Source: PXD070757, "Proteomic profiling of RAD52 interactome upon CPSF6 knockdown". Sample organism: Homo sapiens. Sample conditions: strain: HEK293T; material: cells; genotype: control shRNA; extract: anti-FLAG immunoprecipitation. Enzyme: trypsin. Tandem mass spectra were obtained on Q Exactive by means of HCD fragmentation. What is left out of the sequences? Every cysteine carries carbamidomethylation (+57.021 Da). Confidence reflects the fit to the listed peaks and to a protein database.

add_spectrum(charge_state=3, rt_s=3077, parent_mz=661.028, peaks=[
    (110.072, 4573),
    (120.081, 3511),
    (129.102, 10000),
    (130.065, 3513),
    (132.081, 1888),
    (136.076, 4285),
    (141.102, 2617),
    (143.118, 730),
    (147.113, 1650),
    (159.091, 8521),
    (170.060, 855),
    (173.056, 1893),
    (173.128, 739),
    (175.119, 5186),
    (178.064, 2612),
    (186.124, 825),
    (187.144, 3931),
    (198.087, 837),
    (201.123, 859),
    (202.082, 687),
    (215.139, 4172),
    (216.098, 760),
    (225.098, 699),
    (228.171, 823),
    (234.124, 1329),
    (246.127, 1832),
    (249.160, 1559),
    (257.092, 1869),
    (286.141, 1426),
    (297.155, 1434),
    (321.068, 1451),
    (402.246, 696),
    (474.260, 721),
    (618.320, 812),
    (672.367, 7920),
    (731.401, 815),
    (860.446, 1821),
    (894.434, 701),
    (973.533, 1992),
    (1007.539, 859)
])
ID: HGDSLKEIKIEISELNR [fairly confident]
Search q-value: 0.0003
Fragment ions: y(1) = 175.119, y(3) = 402.246, y(5) = 618.320, y(6) = 731.401, y(7) = 860.446, y(8) = 973.533, imm. H = 110.072